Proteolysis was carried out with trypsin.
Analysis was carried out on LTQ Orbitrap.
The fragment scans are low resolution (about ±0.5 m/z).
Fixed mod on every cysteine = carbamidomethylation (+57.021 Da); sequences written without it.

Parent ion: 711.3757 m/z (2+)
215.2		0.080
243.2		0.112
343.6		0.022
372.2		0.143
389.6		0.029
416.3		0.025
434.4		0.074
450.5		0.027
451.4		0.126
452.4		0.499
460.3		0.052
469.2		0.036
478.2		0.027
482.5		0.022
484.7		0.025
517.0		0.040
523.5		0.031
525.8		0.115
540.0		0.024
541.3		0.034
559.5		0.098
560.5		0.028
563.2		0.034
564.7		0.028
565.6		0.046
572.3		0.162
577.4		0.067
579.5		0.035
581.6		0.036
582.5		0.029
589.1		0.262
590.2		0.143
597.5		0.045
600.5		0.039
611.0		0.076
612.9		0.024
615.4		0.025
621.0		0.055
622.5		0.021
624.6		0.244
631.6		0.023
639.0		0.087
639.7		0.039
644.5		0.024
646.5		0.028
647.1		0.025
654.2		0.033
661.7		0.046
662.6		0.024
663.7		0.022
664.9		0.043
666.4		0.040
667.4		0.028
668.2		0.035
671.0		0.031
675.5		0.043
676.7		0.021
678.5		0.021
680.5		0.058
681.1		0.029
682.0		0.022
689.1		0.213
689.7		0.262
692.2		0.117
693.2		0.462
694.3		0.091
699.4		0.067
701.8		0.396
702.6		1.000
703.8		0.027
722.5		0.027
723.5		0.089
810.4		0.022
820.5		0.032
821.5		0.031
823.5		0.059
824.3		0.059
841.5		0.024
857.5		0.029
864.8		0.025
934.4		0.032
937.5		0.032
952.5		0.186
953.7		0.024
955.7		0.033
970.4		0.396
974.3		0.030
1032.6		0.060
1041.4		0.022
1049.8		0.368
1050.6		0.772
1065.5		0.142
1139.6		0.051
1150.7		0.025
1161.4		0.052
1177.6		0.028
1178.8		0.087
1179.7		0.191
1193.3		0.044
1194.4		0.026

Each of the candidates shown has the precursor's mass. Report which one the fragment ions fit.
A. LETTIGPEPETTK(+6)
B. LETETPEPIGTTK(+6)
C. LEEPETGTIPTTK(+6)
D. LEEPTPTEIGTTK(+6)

The answer is C.

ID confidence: very high, 99%
Ions assigned:
a2: 215.2
b2: 243.2
b3: 372.2
b4-H2O: 451.4
y4: 452.4
b4: 469.2
y10++: 525.8
y6: 666.4
b6: 699.4
parent-H2O++: 702.6
y7: 723.5
b8: 857.5
b9-H2O: 952.5
b9: 970.4
y10-H2O: 1032.6
y10: 1050.6
y11: 1179.7